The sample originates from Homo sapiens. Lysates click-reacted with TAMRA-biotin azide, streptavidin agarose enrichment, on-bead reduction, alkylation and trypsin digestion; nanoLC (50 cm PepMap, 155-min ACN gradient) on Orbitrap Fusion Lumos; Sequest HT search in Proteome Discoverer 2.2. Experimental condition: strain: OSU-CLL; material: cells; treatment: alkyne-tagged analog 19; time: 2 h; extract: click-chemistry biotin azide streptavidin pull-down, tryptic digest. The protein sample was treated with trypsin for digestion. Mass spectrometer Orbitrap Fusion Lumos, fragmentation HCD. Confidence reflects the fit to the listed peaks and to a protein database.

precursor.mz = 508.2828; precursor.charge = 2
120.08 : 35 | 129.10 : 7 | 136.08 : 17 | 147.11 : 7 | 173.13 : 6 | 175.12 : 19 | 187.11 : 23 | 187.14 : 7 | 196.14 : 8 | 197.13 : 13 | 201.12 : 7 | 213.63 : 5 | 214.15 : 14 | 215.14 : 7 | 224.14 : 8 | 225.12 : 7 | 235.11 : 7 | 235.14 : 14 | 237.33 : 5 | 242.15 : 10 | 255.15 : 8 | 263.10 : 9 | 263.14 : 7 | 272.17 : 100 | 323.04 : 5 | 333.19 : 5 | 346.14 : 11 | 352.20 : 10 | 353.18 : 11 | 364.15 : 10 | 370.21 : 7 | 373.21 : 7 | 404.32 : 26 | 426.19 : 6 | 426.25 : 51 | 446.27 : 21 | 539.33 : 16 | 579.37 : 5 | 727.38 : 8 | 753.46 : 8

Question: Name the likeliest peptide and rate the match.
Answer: FDTLLPPGR [98%]

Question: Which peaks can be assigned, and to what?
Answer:
175.12 → y1 +R
426.25 → y4 +PPG
213.63 → y4²⁺
539.33 → y5 +L
753.46 → y7 +TL
263.10 → b2 +FD
364.15 → b3 +T
346.14 → b3-H2O
235.11 → a2
120.08 → Imm-F